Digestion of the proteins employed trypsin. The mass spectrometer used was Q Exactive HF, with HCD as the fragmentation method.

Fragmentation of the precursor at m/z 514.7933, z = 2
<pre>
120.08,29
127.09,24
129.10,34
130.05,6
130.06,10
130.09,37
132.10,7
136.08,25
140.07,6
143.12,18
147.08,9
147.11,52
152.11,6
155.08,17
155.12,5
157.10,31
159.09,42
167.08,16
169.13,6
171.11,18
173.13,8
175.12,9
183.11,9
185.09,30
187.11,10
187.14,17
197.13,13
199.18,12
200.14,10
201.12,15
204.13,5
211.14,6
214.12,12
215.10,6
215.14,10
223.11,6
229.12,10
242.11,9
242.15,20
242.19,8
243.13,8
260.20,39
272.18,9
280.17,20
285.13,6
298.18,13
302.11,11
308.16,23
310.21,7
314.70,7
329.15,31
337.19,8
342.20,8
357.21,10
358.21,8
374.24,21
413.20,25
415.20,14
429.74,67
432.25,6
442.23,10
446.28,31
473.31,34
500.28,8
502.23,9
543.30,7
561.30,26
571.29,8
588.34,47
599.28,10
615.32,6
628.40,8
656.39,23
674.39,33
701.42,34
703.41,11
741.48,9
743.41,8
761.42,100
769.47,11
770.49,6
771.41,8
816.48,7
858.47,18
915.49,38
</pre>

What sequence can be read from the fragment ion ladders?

The precursor ion (m/z 514.7933, charge 2+) has a neutral mass of 1027.572 Da.

y series (read from the C-terminus; start 19.018, water plus a proton):
y1 147.11: +128.09 = K
y2 260.20: +113.09 = L/I
y3 446.28: +186.08 = W
y4 561.30: +115.02 = D
y5 674.39: +113.09 = L/I
y6 761.42: +87.03 = S
y7 858.47: +97.05 = P
y8 915.49: +57.02 = G
From the final y ion to the whole peptide (MH+): 113.09 = L/I

The assignment is LGPSLDWLK, and calculation gives its mass as 1027.570 Da. Note that the steps do not separate L from I.

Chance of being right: 99%
Peaks accounted for: y1-18 at 129.10, y1-17 at 130.09, a2 at 143.12, y1 at 147.11, imm W at 159.09, b2 at 171.11, internal-GPS at 242.11, y2-18 at 242.19, y2 at 260.20, internal-PSL-18 at 280.17, internal-PSL at 298.18, b4-18 at 337.19, internal-PSLD at 413.20, internal-LDW at 415.20, y7^2+ at 429.74, y3 at 446.28, internal-SLDW at 502.23, y4 at 561.30, internal-PSLDW at 599.28, y5 at 674.39, y6-18 at 743.41, y6 at 761.42, y7 at 858.47, y8 at 915.49